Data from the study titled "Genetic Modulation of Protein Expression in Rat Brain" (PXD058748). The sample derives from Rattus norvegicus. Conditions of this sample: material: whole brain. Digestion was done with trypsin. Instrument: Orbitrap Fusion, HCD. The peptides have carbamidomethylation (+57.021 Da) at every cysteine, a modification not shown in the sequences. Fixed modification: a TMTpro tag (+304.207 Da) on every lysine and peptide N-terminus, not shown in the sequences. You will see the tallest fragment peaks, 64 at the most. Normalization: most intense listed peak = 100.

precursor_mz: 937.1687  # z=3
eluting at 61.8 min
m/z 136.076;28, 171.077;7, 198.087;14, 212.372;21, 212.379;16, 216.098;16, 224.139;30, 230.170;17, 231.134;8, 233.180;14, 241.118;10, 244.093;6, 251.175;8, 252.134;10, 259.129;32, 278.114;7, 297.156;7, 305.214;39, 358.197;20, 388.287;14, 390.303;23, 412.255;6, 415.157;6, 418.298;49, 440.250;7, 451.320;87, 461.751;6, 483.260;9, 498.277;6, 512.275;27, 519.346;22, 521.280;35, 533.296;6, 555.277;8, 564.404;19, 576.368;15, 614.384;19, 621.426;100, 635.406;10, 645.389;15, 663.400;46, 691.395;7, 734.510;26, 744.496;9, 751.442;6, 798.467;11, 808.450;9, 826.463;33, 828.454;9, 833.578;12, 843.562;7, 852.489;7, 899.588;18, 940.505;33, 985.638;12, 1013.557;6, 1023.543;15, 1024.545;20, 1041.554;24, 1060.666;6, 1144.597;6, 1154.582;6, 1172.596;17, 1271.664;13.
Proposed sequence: LTGSYNTMVGNNEGSM(+15.99)VLGLK (90%)
Modified residues: oxidation on M16
Elemental formula: C108[13C]14H203N27[15N]4O39S2
Error: +7.0 ppm
Intensity explained: 62%
Bond coverage: 14 of 20
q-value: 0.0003
Precursor neutral mass: 2808.484 Da
Assigned peaks:
136.076: imm. Y
198.087: int. NT-H2O
216.098: int. NT
244.093: int. NE
278.114: int. YN
305.214: intact tag
390.303: a1
415.157: int. GNNE
418.298: b1
451.320: y1
519.346: b2
564.404: y2
576.368: b3
621.426: y3
635.406: a4
645.389: b4-H2O
663.400: b4
734.510: y4
798.467: a5
808.450: b5-H2O
826.463: b5
833.578: y5
940.505: b6
1013.557: a7
1023.543: b7-H2O
1041.554: b7
1060.666: y8-CH4SO
1144.597: a8
1154.582: b8-H2O
1172.596: b8
1271.664: b9